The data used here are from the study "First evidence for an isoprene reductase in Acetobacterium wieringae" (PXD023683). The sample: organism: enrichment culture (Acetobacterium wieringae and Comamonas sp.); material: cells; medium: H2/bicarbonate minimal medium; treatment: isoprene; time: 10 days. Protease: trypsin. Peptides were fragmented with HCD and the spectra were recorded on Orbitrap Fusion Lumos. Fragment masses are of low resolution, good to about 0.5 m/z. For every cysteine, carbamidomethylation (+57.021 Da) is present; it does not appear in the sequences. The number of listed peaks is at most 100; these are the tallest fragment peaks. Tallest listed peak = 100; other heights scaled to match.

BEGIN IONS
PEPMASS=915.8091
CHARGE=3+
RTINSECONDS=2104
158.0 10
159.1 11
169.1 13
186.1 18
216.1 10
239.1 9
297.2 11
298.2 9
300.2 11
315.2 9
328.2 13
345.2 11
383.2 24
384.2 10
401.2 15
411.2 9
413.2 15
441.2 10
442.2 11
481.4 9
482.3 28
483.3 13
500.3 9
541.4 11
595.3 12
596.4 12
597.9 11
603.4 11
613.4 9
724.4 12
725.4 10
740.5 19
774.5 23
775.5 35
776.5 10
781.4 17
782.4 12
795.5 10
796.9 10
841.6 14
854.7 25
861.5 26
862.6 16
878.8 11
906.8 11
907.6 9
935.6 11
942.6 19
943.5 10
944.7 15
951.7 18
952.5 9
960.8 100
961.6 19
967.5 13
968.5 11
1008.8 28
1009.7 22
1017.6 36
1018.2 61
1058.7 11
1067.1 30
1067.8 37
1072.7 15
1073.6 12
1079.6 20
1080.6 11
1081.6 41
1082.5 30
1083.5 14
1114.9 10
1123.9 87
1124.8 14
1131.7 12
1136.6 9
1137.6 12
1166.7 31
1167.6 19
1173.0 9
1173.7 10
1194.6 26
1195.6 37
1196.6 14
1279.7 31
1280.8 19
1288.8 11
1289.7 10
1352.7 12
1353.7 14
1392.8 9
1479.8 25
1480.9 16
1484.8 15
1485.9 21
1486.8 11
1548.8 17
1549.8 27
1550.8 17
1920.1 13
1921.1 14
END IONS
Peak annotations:
960.8  y17^2+
1123.9  y20^2+
1017.6  y18^2+
1166.7  y10
1279.7  y11
1067.1  y19^2+
482.3  b5-H2O
1479.8  y13
854.7  y15^2+
383.2  b4-H2O
1079.6  y9
942.6  y8
1167.6  y10 iso1
740.5  y6 or y13^2+
951.7  y17-H2O^2+
186.1  b2
781.4  b15-H2O^2+
1480.9  y13 iso1
401.2  b4
841.6  y7
1921.1  y17 iso1
1353.7  b13
1920.1  y17
169.1  b2-NH3
595.3  b6-H2O
300.2  b3
1080.6  y9 iso1
603.4  y5
943.5  y8 iso1
796.9  y14^2+
1392.8  y12
500.3  b5
1173.0  y21^2+
613.4  b6
1136.6  b11-NH3
Top hit: NANTVLVNPDDISILSHTTHNQTLK (0.99)
Modifications: none; Chemical formula: C117H193N35O41; Explained intensity: 42%; Bond coverage: 17 of 24; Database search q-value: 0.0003; Measured neutral mass: 2744.405 Da; Order taken from the database: N1-A2, P9-D10, T19-H20, N21-K25